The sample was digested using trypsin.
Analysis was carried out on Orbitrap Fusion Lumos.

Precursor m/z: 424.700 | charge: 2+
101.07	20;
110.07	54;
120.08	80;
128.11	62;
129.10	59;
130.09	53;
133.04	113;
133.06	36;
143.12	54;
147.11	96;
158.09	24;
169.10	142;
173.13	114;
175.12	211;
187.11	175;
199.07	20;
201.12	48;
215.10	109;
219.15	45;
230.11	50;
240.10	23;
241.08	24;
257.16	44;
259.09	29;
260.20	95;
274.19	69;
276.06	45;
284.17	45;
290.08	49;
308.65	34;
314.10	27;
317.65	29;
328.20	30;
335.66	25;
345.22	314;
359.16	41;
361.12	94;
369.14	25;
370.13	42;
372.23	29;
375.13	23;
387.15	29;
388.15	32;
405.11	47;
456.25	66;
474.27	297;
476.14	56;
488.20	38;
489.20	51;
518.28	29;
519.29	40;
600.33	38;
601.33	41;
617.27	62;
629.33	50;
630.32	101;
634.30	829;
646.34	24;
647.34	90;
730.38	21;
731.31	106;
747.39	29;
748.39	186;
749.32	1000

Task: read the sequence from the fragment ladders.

The neutral mass of the precursor (m/z 424.700, 2+) is 847.385 Da.

Reading the y ions from the C-terminus, with water plus a proton (19.018) as the start:
y1 175.12: +156.10 = R
y2 274.19: +99.07 = V
y3 345.22: +71.03 = A
y4 474.27: +129.05 = E
y5 634.30: +160.03 = C(+57.02)
y6 749.32: +115.02 = D
From the end of the y ladder to the whole peptide (MH+): 99.07 = V

b-ion ladder, read starting at the N-terminus, from a single proton (1.007):
b2 215.10: +214.09 = possibly D + V (order not shown)
b3 375.13: +160.03 = C(+57.02)

The peptide matched here is VDC(cam)EAVR; its mass is calculated as 847.386 Da.

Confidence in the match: high, 99%
Peak labels: 749.32 [y6] | 634.30 [y5] | 345.22 [y3] | 474.27 [y4] | 175.12 [y1] | 187.11 [a2] | 133.04 [immonium C(cam)] | 215.10 [b2] | 731.31 [y6-H2O] | 361.12 [int(C(cam)EA)] | 274.19 [y2] | 456.25 [y4-H2O] | 617.27 [y5-NH3] | 476.14 [int(DC(cam)EA)] | 290.08 [int(C(cam)E)] | 405.11 [int(DC(cam)E)] | 276.06 [int(DC(cam))] | 257.16 [y2-NH3] | 308.65 [y5-H2O²⁺] | 328.20 [y3-NH3] | 317.65 [y5²⁺] | 158.09 [y1-NH3] | 375.13 [b3]